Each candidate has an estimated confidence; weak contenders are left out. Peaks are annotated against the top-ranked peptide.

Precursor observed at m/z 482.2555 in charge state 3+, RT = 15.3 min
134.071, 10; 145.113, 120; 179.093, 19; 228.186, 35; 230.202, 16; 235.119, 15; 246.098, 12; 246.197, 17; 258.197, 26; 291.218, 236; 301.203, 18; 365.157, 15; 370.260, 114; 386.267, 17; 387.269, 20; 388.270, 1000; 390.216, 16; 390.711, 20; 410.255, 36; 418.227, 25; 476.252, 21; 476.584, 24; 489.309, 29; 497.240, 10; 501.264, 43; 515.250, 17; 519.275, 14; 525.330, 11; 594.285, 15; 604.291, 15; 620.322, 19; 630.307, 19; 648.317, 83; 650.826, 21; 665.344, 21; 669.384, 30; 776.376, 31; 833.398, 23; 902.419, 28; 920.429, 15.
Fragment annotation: 291.22 is y1 | 388.27 is y2 | 525.33 is y3 | 669.38 is y5 | 594.29 is y9^2+ | 258.20 is b1 | 418.23 is b2 | 519.28 is b3 | 648.32 is b4 | 776.38 is b5 | 833.40 is b6 | 920.43 is b7 | 370.26 is y2-H2O | 390.22 is y6-H2O^2+ | 390.71 is y6-NH3^2+ | 501.26 is b3-H2O | 630.31 is b4-H2O | 902.42 is b7-H2O | 230.20 is a1 | 620.32 is a4 | 476.25 is precursor-H2O^3+ | 476.58 is precursor-NH3^3+ | 235.12 is int HP
Proposed sequence: (itraq4)-LC(cam)TEQGSHPK(itraq4)
Conf.: 0.99
Competing matches: none found
Error: +4.3 ppm
Cleavages seen: 9 of 9
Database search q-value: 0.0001
Protein match: Myosin-11 (MYH11, P35749)
Taxon: Homo sapiens
Stretches of unproven order: none

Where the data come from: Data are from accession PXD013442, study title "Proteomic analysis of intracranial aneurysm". The sample material stems from Homo sapiens. The sample: material: brain vessel tissue; groups in itraq mix: control and three intracranial aneurysm subgroups (pooled). Protein cleavage by trypsin. MS/MS on LTQ Orbitrap, fragmentation by HCD.